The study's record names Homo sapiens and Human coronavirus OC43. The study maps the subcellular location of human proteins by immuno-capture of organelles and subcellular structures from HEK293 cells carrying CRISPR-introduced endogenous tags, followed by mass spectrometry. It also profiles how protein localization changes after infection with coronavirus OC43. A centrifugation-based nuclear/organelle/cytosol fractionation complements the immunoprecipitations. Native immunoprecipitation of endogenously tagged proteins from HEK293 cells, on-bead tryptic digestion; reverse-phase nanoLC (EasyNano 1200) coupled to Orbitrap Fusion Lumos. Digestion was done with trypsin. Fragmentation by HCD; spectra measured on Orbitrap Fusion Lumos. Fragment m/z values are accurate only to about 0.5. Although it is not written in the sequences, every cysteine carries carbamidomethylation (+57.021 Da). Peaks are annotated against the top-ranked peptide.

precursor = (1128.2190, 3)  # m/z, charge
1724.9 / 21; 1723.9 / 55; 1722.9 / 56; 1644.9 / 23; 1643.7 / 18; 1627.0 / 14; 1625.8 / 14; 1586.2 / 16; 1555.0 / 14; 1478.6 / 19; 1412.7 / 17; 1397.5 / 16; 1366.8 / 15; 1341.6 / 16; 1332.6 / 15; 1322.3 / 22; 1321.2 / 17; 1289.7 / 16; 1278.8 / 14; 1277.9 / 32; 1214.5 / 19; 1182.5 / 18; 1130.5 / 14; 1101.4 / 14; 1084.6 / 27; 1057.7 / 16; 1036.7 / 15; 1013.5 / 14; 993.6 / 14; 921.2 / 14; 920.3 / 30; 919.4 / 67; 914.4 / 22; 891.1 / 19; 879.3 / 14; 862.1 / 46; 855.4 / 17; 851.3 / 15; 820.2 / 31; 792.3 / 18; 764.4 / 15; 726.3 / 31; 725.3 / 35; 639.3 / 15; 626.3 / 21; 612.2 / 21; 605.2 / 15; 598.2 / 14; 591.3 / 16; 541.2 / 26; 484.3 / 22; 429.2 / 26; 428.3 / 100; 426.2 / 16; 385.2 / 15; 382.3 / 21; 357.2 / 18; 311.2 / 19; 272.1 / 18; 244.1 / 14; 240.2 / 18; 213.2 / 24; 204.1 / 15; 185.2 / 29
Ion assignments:
- 185.2: a2
- 213.2: b2
- 272.1: a3
- 357.2: y3-H2O
- 428.3: b4
- 429.2: b4 13C
- 591.3: b5
- 764.4: y6
- 851.3: y22(3+)
- 879.3: y7
- 919.4: b8
- 920.3: b8 13C
- 1036.7: b27(3+)
- 1057.7: y27(3+)
- 1130.5: b20-H2O(2+)
- 1182.5: y20(2+)
- 1366.8: b24(2+)
- 1478.6: y25(2+)
- 1586.2: y27(2+)
Best match: VISQYLQSTHAPTHSDYTM[Oxidation]TLLDLFEVEK 90%
Explained intensity: 34% | Backbone bonds with an ion: 10 of 28 | Protein: Poly [ADP-ribose] polymerase 2 (PARP2, Q9UGN5) | Location: 381-409 | Species: Homo sapiens | Precursor neutral mass: 3381.635 Da | Residues whose order the peaks leave open: V1-I2, S3-Q4, L6-Q7, H10-L22, F25-V27, E28-K29